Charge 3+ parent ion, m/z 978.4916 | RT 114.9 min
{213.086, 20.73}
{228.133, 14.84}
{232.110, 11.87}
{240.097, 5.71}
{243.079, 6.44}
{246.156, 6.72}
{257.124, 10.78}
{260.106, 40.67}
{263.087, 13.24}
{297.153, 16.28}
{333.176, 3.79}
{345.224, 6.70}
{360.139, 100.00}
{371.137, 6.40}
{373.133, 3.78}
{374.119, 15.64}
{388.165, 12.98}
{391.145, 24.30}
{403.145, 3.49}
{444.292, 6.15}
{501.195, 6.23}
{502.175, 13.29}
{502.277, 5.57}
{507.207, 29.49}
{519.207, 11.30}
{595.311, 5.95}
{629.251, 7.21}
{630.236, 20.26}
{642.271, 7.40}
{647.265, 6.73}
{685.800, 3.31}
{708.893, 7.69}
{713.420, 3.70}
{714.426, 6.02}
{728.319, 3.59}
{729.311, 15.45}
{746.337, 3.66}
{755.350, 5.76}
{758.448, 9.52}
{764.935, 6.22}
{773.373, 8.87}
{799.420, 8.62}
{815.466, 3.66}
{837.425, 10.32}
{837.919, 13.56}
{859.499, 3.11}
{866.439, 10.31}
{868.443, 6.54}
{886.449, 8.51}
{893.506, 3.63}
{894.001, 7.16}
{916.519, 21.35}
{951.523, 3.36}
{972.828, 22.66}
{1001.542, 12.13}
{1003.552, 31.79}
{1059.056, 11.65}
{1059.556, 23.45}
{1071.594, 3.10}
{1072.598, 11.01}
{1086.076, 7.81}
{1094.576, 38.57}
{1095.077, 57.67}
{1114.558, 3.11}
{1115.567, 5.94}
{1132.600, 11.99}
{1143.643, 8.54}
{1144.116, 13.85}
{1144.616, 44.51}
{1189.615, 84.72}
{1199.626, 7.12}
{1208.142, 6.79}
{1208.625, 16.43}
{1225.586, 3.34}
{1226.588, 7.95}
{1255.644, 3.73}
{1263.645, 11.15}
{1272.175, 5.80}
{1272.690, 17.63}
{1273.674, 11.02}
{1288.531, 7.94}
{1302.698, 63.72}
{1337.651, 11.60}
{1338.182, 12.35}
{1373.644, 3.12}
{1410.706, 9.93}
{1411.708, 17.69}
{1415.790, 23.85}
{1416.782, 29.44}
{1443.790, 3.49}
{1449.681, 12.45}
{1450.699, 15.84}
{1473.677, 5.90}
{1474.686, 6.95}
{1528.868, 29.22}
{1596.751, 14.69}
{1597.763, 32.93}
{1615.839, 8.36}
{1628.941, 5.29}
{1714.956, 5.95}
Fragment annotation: {"y2+": 246.156, "y3+": 345.224, "y4+": 444.292, "y7+": 758.448, "y8+": 859.499, "y9+": 916.519, "y10+": 1003.552, "y10++": 502.277, "y11+": 1132.600, "y12+": 1189.615, "y12++": 595.311, "y13+": 1302.698, "y14+": 1415.790, "y15+": 1528.868, "y15++": 764.935, "y17+": 1714.956, "y18++": 893.506, "y20++": 1001.542, "y21++": 1059.056, "y22++": 1094.576, "y23++": 1144.116, "y24++": 1208.142, "y25++": 1272.175, "b2+": 260.106, "b3+": 391.145, "b4+": 519.207, "b5+": 647.265, "b6+": 746.337, "y11-NH3+": 1115.567, "y24-NH3++": 1199.626, "y25-NH3++": 1263.645, "b2-NH3+": 243.079, "b3-H2O+": 373.133, "b3-NH3+": 374.119, "b4-H2O+": 501.195, "b4-NH3+": 502.175, "b5-H2O+": 629.251, "b5-NH3+": 630.236, "b6-H2O+": 728.319, "b6-NH3+": 729.311, "b12-H2O+": 1288.531, "a2+": 232.110, "precursor-NH3+++": 972.828, "int(QV)": 228.133, "int(QQ)": 257.124, "int(MM)": 263.087, "int(MQQ)": 388.165, "int(ADTD)": 403.145, "y18++ isotope": 894.001, "y21++ isotope": 1059.556, "y22++ isotope": 1095.077, "y14+ isotope": 1416.782}
Best hit: QMMQQVADTDASVLILGESGTGKEVVAR (confidence 99%)
Modified residues: none | Error: -3.6 ppm | Matched intensity: 59% | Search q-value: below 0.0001 | Protein's organism: Pseudomonas aeruginosa

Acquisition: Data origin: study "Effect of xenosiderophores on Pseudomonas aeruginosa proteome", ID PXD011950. The sample analysed here came from Pseudomonas aeruginosa PAO1. Conditions of this sample: strain: PAO1; material: cell lysate; medium: iron-starvation medium. Proteins were cut into peptides with trypsin. Instrument | Q Exactive.